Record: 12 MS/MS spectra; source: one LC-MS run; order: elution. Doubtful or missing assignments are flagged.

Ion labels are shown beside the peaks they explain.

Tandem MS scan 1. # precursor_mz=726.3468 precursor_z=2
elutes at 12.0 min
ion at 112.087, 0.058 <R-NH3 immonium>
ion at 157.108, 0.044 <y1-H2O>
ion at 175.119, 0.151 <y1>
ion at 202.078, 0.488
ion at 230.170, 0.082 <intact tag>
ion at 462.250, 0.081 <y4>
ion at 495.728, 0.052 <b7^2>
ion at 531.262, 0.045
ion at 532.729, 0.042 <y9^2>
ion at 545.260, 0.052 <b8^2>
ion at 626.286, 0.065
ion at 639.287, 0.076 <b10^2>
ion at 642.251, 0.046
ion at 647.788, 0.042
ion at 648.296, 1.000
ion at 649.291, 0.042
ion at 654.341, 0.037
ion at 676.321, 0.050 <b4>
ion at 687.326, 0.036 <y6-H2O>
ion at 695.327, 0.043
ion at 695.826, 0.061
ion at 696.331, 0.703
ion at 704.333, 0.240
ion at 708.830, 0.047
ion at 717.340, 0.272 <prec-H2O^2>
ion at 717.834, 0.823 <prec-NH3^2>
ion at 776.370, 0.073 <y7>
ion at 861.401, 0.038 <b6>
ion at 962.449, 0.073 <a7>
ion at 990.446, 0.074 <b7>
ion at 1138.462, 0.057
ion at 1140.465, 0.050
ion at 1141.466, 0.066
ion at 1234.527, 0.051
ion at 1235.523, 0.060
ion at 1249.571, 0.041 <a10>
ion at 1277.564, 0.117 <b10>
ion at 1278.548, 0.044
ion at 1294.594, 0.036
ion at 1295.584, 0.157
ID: [TMT6plex]-GTHEANEVMGR and a sodium ion in place of a proton (+21.982 Da), position not fixed by the fragments
Match confidence: high

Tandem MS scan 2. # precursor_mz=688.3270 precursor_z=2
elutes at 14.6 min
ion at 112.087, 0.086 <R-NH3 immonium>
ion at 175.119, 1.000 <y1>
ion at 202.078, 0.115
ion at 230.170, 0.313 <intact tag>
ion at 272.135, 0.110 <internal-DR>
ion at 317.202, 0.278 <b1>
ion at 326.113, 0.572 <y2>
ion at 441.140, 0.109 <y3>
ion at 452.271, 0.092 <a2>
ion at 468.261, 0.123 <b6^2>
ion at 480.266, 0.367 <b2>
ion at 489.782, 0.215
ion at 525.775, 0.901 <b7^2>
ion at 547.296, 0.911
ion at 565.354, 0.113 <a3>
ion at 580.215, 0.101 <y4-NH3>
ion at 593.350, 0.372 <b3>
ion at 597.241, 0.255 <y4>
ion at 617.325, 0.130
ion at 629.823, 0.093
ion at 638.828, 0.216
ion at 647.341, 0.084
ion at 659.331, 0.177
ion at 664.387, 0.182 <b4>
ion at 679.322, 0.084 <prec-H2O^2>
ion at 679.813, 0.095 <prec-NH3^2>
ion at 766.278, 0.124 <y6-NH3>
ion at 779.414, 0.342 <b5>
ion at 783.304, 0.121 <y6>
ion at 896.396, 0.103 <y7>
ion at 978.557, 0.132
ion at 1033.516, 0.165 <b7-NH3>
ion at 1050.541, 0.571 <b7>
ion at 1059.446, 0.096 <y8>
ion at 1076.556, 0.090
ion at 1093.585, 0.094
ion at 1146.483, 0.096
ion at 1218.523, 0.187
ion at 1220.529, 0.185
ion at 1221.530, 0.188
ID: [TMT6plex]-SYIADRDC[Trioxidation]R
Match confidence: high
Molecular formula: C52[13C]4H91N16[15N]O21S
Order taken from the database: none

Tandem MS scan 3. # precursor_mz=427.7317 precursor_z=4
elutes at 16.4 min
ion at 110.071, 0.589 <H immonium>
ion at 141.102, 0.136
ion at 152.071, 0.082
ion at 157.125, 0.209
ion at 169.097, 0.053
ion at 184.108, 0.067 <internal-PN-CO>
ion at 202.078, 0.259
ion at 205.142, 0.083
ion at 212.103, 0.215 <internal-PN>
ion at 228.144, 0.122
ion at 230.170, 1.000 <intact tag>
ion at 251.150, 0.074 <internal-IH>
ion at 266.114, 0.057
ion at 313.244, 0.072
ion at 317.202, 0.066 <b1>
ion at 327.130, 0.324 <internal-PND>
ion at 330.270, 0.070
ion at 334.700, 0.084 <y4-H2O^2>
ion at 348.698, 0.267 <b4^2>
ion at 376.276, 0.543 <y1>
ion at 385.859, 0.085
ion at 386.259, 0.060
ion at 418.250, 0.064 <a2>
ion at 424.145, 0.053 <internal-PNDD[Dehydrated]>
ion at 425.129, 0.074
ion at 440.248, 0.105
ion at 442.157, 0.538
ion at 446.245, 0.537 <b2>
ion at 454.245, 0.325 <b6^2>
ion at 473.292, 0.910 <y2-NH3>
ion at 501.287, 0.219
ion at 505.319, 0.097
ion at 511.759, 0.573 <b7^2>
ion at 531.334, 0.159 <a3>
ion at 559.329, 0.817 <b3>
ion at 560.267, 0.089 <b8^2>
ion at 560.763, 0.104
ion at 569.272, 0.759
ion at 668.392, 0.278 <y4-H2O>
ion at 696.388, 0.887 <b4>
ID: [TMT6plex]-SEIHPNDD[Dehydrated]VNK[TMT6plex]
Match confidence: moderate
Also possible: [TMT6plex]-SEIHPND[Dehydrated]DVNK[TMT6plex] (very low)

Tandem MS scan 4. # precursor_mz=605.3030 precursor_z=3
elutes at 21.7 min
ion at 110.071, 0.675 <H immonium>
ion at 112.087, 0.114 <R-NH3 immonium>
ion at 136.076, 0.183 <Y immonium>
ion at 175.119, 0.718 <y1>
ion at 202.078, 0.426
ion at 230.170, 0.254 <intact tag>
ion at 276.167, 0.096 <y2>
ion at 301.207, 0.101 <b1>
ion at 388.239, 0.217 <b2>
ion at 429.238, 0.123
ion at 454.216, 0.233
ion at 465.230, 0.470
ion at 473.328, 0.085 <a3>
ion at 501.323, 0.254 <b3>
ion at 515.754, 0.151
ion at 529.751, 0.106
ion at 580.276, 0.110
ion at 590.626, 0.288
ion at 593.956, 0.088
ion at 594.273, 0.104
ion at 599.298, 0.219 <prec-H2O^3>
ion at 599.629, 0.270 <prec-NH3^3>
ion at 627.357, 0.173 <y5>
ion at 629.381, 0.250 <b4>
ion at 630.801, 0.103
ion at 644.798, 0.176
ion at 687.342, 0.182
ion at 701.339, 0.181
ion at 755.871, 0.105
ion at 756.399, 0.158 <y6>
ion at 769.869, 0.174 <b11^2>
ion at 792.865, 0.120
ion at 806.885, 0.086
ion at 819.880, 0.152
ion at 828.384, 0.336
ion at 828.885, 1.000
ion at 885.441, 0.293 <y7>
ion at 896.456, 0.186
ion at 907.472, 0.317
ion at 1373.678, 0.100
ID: [TMT6plex]-ASIQYDEETLHTR + a sodium ion in place of a proton (+21.982 Da) (site open)
Match confidence: high

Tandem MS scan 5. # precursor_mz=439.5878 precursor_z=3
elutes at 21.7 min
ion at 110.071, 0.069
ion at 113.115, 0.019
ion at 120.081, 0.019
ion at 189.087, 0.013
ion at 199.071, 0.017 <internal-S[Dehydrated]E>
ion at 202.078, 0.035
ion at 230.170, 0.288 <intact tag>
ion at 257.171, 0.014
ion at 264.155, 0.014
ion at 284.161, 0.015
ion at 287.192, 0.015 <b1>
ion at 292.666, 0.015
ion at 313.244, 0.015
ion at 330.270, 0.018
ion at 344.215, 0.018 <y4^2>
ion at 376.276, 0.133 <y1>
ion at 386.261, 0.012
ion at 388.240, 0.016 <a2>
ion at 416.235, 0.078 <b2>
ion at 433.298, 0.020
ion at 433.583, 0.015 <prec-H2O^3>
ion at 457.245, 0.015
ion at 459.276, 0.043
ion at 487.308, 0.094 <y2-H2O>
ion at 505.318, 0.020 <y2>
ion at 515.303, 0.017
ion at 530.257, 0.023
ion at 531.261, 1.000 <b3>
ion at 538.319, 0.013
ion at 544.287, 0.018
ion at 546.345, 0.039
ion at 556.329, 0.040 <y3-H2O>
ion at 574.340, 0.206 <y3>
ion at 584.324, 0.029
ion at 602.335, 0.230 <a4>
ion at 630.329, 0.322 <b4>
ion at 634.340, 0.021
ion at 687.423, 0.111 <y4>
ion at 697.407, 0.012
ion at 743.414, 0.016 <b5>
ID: [TMT6plex]-GEDVIS[Dehydrated]EK[TMT6plex]
Match confidence: moderate
Also possible: [TMT6plex]-GEDVISE[Dehydrated]K[TMT6plex] (very low)

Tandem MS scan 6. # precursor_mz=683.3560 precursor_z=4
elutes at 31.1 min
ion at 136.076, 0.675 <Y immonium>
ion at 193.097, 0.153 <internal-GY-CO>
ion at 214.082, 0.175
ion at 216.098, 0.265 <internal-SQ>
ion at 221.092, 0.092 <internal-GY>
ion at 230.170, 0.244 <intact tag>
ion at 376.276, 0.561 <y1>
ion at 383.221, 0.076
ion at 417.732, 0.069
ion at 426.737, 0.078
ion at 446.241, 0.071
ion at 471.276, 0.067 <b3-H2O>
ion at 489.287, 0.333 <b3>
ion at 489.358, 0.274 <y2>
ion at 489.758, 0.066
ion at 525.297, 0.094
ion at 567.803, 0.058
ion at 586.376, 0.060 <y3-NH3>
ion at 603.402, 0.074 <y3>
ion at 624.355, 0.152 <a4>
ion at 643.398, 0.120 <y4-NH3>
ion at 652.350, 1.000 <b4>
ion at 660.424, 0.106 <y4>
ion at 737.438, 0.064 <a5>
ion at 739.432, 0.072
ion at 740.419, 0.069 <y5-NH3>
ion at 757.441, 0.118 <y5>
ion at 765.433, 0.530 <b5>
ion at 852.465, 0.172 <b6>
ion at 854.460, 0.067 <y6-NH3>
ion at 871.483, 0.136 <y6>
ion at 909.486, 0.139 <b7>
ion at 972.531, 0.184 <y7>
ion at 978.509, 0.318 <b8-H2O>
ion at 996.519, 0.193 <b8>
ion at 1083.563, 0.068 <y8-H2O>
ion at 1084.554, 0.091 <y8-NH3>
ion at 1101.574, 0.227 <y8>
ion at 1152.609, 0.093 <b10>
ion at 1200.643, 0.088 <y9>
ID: [TMT6plex]-GTTYLSGSVGYSQVETNN[Ammonia-loss]GNLK[TMT6plex]
Match confidence: moderate

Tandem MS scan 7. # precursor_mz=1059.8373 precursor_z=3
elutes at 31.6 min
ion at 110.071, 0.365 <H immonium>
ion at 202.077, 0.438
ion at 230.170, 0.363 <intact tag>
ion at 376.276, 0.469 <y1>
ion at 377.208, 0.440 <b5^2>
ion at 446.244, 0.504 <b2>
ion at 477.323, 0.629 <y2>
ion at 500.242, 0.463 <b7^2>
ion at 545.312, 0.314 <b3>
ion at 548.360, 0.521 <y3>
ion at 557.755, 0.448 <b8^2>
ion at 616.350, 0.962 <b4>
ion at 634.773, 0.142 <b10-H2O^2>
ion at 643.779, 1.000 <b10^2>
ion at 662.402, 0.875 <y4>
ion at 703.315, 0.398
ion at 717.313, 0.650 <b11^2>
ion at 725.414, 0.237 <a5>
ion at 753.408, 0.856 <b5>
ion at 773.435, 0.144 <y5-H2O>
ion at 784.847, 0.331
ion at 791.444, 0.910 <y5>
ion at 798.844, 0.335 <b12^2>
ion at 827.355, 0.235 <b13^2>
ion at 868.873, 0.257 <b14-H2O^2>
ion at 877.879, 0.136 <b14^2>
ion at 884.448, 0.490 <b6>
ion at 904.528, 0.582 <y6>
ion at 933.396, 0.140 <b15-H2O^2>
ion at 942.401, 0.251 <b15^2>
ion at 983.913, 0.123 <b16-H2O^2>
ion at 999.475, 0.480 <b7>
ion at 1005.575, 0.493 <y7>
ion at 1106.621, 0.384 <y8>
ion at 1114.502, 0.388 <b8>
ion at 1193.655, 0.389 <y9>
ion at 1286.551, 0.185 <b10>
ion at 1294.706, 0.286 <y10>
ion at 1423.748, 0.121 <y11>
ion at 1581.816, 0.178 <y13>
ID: [TMT6plex]-TDVAHMN[Deamidated]N[Deamidated]GDFYGTETSTTLENATK[TMT6plex]
Match confidence: very high
Molecular formula: C129[13C]8H211N31[15N]2O51S
Order taken from the database: T1-D2, G9-D10

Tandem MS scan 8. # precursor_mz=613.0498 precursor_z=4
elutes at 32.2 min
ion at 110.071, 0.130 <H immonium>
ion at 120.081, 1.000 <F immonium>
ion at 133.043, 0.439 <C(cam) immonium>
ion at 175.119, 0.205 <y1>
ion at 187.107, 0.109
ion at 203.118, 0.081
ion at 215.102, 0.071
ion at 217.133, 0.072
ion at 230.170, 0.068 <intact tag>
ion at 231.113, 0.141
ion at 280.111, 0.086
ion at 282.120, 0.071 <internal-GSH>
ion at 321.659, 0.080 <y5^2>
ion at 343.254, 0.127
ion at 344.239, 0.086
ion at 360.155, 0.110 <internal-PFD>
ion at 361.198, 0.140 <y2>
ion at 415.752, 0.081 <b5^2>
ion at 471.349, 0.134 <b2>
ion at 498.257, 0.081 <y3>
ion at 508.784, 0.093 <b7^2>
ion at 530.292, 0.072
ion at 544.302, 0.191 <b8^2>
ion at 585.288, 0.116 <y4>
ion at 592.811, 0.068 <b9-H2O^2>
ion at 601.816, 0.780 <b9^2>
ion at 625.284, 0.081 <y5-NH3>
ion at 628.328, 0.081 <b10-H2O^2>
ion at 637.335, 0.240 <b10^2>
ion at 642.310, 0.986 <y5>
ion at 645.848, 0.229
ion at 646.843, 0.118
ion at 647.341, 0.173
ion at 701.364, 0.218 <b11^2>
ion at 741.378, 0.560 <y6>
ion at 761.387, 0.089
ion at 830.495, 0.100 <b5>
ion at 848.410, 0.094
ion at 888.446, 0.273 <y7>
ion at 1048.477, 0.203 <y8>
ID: IK[TMT6plex]PFDEGADAQC[Carbamidomethyl]FVGSHWR
Match confidence: high
Molecular formula: C107[13C]4H162N29[15N]O31S
Order taken from the database: I1-K2, P3-D5, E6-G7

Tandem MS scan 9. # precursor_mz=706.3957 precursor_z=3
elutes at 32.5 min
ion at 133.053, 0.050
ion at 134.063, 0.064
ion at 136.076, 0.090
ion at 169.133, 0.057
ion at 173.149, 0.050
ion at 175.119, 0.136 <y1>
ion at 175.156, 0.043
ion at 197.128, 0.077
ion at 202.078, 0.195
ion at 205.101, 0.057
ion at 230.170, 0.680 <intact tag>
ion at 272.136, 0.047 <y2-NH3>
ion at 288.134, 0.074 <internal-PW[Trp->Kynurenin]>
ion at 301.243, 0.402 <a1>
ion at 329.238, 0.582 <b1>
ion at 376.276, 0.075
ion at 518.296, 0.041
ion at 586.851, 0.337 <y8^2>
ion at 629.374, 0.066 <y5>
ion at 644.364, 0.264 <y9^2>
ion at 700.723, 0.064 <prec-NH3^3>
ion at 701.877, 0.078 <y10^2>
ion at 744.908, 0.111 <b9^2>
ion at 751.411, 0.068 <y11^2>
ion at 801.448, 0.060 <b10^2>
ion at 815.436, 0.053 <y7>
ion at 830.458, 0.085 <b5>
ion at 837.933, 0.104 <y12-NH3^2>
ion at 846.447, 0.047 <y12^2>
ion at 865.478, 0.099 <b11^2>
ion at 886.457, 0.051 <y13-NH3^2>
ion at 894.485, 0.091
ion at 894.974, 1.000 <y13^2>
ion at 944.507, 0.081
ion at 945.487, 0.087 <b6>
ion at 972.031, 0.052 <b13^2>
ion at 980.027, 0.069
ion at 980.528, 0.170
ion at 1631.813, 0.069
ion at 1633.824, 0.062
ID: [TMT6plex]-VPW[Trp->Kynurenin]VDDK[TMT6plex]GEIQVNR
Match confidence: high
Molecular formula: C88[13C]8H155N23[15N]2O28
Order taken from the database: G8-E9, V12-N13

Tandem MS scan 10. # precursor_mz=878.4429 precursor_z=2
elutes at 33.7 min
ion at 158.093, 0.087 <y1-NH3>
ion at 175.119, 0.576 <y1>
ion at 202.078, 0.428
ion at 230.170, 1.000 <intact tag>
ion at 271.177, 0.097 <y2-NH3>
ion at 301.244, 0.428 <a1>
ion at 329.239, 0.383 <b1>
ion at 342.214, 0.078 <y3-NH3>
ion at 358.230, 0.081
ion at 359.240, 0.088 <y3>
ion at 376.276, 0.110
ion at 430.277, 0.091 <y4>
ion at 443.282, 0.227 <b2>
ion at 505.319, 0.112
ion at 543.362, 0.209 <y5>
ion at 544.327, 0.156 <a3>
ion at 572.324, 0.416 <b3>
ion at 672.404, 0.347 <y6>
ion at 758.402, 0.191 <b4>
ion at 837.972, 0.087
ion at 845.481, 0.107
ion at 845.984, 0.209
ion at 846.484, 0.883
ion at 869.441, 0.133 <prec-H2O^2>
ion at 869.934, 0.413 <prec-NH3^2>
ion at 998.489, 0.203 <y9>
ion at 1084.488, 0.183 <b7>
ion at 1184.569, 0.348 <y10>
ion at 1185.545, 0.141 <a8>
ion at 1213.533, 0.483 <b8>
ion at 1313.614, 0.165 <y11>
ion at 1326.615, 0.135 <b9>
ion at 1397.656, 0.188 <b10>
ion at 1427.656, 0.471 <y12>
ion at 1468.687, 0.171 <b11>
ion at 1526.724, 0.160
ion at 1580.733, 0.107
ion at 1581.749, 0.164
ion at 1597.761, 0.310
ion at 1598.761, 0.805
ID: [TMT6plex]-VNEWND[Dehydrated]DELAAIR
Match confidence: low
Also possible: [TMT6plex]-VNEWNDD[Dehydrated]ELAAIR (low)

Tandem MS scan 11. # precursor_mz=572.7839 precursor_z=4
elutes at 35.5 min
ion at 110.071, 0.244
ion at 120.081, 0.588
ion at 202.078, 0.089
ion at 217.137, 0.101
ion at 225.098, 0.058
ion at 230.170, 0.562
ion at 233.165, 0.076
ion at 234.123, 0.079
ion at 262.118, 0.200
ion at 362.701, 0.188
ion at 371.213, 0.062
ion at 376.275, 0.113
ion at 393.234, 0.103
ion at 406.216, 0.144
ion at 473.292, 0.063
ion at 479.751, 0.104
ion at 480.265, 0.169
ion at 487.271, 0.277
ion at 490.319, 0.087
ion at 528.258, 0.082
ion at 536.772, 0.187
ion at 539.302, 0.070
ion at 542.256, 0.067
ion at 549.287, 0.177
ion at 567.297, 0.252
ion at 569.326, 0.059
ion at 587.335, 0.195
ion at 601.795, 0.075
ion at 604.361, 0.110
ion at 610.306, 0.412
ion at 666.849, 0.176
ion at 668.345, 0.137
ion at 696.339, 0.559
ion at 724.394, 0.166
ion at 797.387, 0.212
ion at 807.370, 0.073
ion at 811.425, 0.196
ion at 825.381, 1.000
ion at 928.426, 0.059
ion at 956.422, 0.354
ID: no confident match

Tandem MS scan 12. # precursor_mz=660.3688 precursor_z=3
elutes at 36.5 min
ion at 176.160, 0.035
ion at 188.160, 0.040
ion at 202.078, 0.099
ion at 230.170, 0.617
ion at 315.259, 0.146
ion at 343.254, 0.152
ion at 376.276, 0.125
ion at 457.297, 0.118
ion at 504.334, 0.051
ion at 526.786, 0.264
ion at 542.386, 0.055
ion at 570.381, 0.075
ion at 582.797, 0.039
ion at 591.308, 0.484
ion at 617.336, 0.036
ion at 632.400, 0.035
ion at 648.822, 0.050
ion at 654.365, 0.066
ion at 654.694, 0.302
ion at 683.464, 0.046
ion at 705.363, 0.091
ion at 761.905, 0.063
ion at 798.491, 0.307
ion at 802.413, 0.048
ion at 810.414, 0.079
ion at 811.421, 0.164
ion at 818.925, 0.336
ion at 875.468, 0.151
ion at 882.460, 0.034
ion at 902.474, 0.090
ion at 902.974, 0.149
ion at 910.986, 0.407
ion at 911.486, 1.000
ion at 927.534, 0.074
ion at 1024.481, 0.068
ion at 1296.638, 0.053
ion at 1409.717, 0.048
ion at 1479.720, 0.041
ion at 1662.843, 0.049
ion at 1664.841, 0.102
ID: unknown

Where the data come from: Taxon: Chryseobacterium sp. P567. Experimental condition: strain: WX1; material: cells; time: 24 h; medium: doxycycline degradation medium. Protein digestion was performed with trypsin. Mass spectrometer: Orbitrap Exploris 480. Fragmentation method: HCD.